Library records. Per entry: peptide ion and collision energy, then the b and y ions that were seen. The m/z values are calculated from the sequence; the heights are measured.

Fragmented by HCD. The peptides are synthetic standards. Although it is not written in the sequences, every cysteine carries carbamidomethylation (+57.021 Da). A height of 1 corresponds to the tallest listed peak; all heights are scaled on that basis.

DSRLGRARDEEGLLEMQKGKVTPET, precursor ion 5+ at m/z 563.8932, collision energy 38
120.066	0.430 y1+
249.108	0.030 y2+
287.168	0.020 y8+++
304.842	0.030 b8+++
343.191	0.160 b6++
346.161	0.200 y3+
359.167	0.020 b3+
386.199	0.030 b10+++
429.213	0.080 b11+++
447.209	0.040 y4+
448.220	0.240 b12+++
456.760	0.080 b8++
485.915	0.520 b13+++
514.273	0.280 b9++
523.609	0.390 b14+++
529.273	0.030 b5+
546.277	0.030 y5+
566.624	1.000 b15+++
610.304	0.180 b16+++
643.316	0.050 b11++
652.990	0.110 b17+++
671.827	0.170 b12++
685.374	0.030 b6+
695.688	0.040 b18+++
714.696	0.050 b19+++
728.369	0.320 b13++
731.393	0.050 y7+
756.411	0.030 b7+
784.911	0.150 b14++
849.432	0.290 b15++
859.488	0.050 y8+
914.952	0.060 b16++

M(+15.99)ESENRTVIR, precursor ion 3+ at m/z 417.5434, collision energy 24
175.119	0.050 y1+
277.085	0.060 b2+
288.203	0.160 y2+
322.714	0.040 y5++
364.117	0.010 b3+
379.735	0.300 y6++
387.271	0.060 y3+
444.257	0.150 y7++
487.773	1.000 y8++
488.319	0.060 y4+
552.294	0.400 y9++

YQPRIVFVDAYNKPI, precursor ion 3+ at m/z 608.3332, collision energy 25
132.102	0.102 y1+
229.155	0.551 y2+
292.129	0.490 b2+
317.682	0.041 y5++
353.200	0.020 y6++
357.250	0.102 y3+
379.221	0.102 b6++
389.182	0.041 b3+
410.714	0.041 y7++
452.756	0.143 b7++
460.248	0.041 y8++
471.293	0.122 y4+
502.290	0.061 b8++
533.782	0.020 y9++
559.803	0.122 b9++
595.322	0.061 b10++
634.356	0.224 y5+
658.367	0.041 b5+
705.393	0.204 y6+
757.436	0.224 b6+
766.435	1.000 y13++
797.922	0.020 b13++
820.420	0.367 y7+
904.504	0.388 b7+
919.488	0.102 y8+
1003.572	0.082 b8+
1066.557	0.041 y9+
1118.599	0.061 b9+
1189.636	0.061 b10+

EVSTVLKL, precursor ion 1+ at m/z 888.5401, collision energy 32
229.118	0.440 b2+
260.197	1.000 y2+
373.281	0.600 y3+
417.198	0.800 b4+
516.266	0.680 b5+
573.397	0.140 y5+
629.350	0.180 b6+
660.429	0.220 y6+

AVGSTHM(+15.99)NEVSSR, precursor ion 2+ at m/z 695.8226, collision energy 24
171.113	0.050 b2+
175.119	0.040 y1+
262.151	0.060 y2+
315.166	0.030 b4+
349.183	0.160 y3+
416.214	0.040 b5+
448.251	0.130 y4+
488.219	0.170 y8++
538.743	0.110 y9++
553.273	0.130 b6+
577.294	0.040 y5+
582.259	0.160 y10++
610.770	1.000 y11++
660.304	0.300 y12++
691.337	0.120 y6+
700.308	0.090 b7+
838.372	0.160 y7+
943.394	0.080 b9+
975.431	0.180 y8+
1042.462	0.090 b10+
1076.479	0.060 y9+
1163.511	0.030 y10+
1216.526	0.040 b12+
1220.532	0.070 y11+

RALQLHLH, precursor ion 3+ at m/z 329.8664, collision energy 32
156.077	1.000 y1+
203.614	0.170 y3++
228.146	0.920 b2+
260.156	0.030 y4++
269.161	0.430 y2+
341.230	0.890 b3+
406.220	0.160 y3+
469.288	0.460 b4+
519.304	0.040 y4+
582.372	0.070 b5+

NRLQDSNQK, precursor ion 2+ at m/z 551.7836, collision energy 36
147.113	0.340 y1+
271.151	0.220 b2+
275.171	0.070 y2+
314.164	0.020 b5++
384.235	0.140 b3+
389.214	0.030 y3+
414.702	0.030 b7++
476.246	0.190 y4+
478.731	0.020 b8++
512.294	0.330 b4+
591.273	0.060 y5+
627.321	1.000 b5+
714.353	0.340 b6+
719.332	0.030 y6+
828.396	0.770 b7+
832.416	0.070 y7+
956.454	0.230 b8+
988.517	0.030 y8+

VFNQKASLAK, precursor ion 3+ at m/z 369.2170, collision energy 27
147.113	0.220 y1+
218.150	0.170 y2+
247.144	0.050 b2+
309.203	0.020 y6++
331.234	0.040 y3+
373.232	0.040 y7++
418.266	0.130 y4+
430.253	0.440 y8++
480.269	0.040 b9++
489.303	0.260 y5+
503.788	1.000 y9++
617.398	0.260 y6+
745.457	0.150 y7+
859.500	0.040 y8+

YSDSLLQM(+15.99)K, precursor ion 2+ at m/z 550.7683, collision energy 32
147.113	0.080 y1+
251.103	0.600 b2+
294.148	0.600 y2+
366.130	0.160 b3+
422.207	0.320 y3+
453.162	0.120 b4+
535.291	0.760 y4+
566.246	0.040 b5+
648.375	0.280 y5+
735.407	0.480 y6+
850.434	0.920 y7+
937.466	1.000 y8+

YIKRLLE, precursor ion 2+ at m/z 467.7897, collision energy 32
148.060	0.140 y1+
261.145	0.030 y2+
277.155	0.050 b2+
281.179	0.010 b4++
329.716	0.030 y5++
337.721	0.020 b5++
386.258	0.110 y6++
394.263	0.040 b6++
530.330	0.110 y4+
561.351	0.040 b4+
658.425	1.000 y5+
674.435	0.030 b5+
771.509	0.250 y6+
787.519	0.030 b6+

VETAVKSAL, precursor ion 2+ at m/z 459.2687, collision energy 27
132.102	0.130 y1+
203.139	0.030 y2+
229.118	0.810 b2+
290.171	0.020 y3+
294.689	0.010 y6++
330.166	0.080 b3+
345.213	0.050 y7++
393.721	0.010 b8++
401.203	0.050 b4+
418.266	0.360 y4+
500.271	0.020 b5+
517.334	0.310 y5+
588.372	0.230 y6+
689.419	1.000 y7+
715.398	0.020 b7+
786.436	0.030 b8+
818.462	0.200 y8+

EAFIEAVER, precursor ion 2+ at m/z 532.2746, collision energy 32
175.119	0.100 y1+
201.087	0.220 b2+
304.162	0.060 y2+
348.155	0.100 b3+
358.701	0.020 y6++
403.230	0.100 y3+
461.239	0.020 b4+
474.267	0.430 y4+
603.310	1.000 y5+
716.394	0.440 y6+
863.462	0.260 y7+
934.499	0.030 y8+